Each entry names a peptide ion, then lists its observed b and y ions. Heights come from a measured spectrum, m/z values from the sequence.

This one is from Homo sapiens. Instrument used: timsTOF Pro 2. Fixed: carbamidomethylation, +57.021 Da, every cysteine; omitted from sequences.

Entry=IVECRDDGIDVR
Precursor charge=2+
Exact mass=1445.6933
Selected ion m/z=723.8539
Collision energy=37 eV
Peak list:
> 274.187 = 100 = y2+
> 559.320 = 31 = y5+
> 888.388 = 75 = b7+
> 1173.521 = 86 = b10+
> 1272.589 = 83 = b11+

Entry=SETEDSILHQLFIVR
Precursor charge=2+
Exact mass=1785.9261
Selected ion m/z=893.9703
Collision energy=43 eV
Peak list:
> 274.187 = 31 = y2+
> 318.130 = 35 = b3+
> 534.340 = 16 = y4+
> 562.199 = 41 = b5+
> 647.424 = 100 = y5+
> 649.231 = 29 = b6+
> 762.315 = 7 = b7+
> 775.482 = 16 = y6+
> 912.541 = 31 = y7+
> 1012.458 = 27 = b9+
> 1025.625 = 35 = y8+
> 1138.709 = 22 = y9+
> 1140.517 = 9 = b10+
> 1225.742 = 14 = y10+
> 1253.601 = 41 = b11+
> 1340.769 = 18 = y11+
> 1513.753 = 7 = b13+
> 1612.822 = 22 = b14+

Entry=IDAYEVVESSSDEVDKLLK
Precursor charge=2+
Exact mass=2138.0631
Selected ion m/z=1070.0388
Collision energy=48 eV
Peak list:
> 260.197 = 100 = y2+
> 463.219 = 51 = b4+
> 592.261 = 43 = b5+
> 691.330 = 33 = b6+
> 844.514 = 17 = y7+
> 1133.605 = 16 = y10+
> 1448.748 = 84 = y13+
> 1547.816 = 14 = y14+

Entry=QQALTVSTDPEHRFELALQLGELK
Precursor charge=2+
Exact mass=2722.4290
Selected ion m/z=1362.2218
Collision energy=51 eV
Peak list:
> 446.261 = 59 = y4+
> 641.362 = 100 = b6+
> 944.468 = 18 = b9+
> 1260.720 = 16 = y11+
> 1416.821 = 62 = y12+

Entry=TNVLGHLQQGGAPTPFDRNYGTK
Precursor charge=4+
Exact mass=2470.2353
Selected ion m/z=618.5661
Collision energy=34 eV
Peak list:
> 248.160 = 35 = y2+
> 549.272 = 100 = y9++
> 648.323 = 56 = y11++
> 735.415 = 26 = b7+
> 738.389 = 25 = y6+
> 853.416 = 24 = y7+
> 945.484 = 11 = b18++
> 1000.485 = 64 = y8+
> 1097.537 = 16 = y9+
> 1198.585 = 66 = y10+
> 1295.638 = 40 = y11+

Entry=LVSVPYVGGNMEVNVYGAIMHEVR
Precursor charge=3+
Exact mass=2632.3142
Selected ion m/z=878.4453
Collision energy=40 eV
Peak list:
> 213.160 = 42 = b2+
> 274.187 = 35 = y2+
> 300.192 = 25 = b3+
> 399.260 = 53 = b4+
> 403.230 = 17 = y3+
> 428.229 = 67 = y7++
> 456.740 = 11 = y8++
> 496.313 = 34 = b5+
> 538.271 = 47 = y9++
> 540.289 = 33 = y4+
> 644.827 = 18 = y11++
> 659.376 = 45 = b6+
> 671.329 = 25 = y5+
> 758.882 = 22 = y13++
> 784.413 = 22 = y6+
> 855.451 = 21 = y7+
> 872.488 = 17 = b9+
> 881.424 = 16 = y15++
> 909.935 = 21 = y16++
> 912.472 = 8 = y8+
> 938.446 = 21 = y17++
> 987.980 = 62 = y18++
> 1069.511 = 8 = y19++
> 1075.535 = 54 = y9+
> 1118.038 = 100 = y20++
> 1211.088 = 19 = y22++
> 1246.614 = 8 = b12+
> 1260.622 = 31 = y23++
> 1288.647 = 8 = y11+
> 1387.715 = 37 = y12+
> 1516.758 = 42 = y13+
> 1647.798 = 8 = y14+

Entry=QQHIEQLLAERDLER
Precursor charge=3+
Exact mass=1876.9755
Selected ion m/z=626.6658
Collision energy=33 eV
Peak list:
> 417.246 = 33 = y3+
> 444.730 = 7 = y7++
> 501.272 = 48 = y8++
> 507.267 = 7 = b4+
> 531.291 = 25 = b9++
> 621.844 = 21 = y10++
> 686.365 = 100 = y11++
> 742.907 = 68 = y12++
> 811.436 = 40 = y13++
> 888.453 = 31 = y7+
> 1484.807 = 7 = y12+

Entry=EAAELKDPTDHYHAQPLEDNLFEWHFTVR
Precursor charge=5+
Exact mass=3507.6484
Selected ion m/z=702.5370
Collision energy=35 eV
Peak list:
> 330.185 = 44 = y5++
> 375.235 = 33 = y3+
> 401.167 = 68 = b4+
> 423.224 = 66 = y6++
> 478.240 = 31 = b9++
> 487.746 = 33 = y7++
> 522.303 = 100 = y4+
> 561.280 = 56 = y8++
> 617.822 = 68 = y9++
> 659.362 = 44 = y5+
> 674.844 = 57 = y10++
> 732.357 = 13 = y11++
> 754.344 = 11 = b13++
> 757.373 = 56 = b7+
> 796.878 = 46 = y12++
> 845.442 = 30 = y6+
> 853.892 = 31 = b15++
> 901.947 = 98 = y14++
> 974.484 = 49 = y7+
> 1001.495 = 25 = y16++
> 1023.482 = 15 = b18++
> 1080.995 = 26 = b19++
> 1121.553 = 76 = y8+
> 1234.637 = 15 = y9+
> 1268.093 = 11 = b22++
> 1348.680 = 25 = y10+

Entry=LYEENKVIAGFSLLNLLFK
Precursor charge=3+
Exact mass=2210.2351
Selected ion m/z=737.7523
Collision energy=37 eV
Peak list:
> 389.193 = 53 = b6++
> 530.787 = 53 = b9++
> 535.240 = 33 = b4+
> 634.392 = 43 = y5+
> 649.283 = 22 = b5+
> 676.348 = 24 = b12++
> 747.476 = 61 = y6+
> 777.378 = 100 = b6+
> 876.446 = 51 = b7+
> 947.592 = 24 = y8+
> 968.051 = 29 = y17++
> 989.530 = 34 = b8+
> 1094.661 = 50 = y9+
> 1151.682 = 57 = y10+
> 1222.719 = 16 = y11+
> 1335.803 = 36 = y12+
> 1434.872 = 12 = y13+

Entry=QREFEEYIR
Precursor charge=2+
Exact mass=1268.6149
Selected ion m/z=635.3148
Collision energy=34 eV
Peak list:
> 285.167 = 32 = b2+
> 414.210 = 33 = b3+
> 451.266 = 100 = y3+
> 580.309 = 100 = y4+
> 709.352 = 34 = y5+
> 819.363 = 32 = b6+
> 856.420 = 16 = y6+
> 982.427 = 16 = b7+
> 985.463 = 55 = y7+
> 1095.510 = 15 = b8+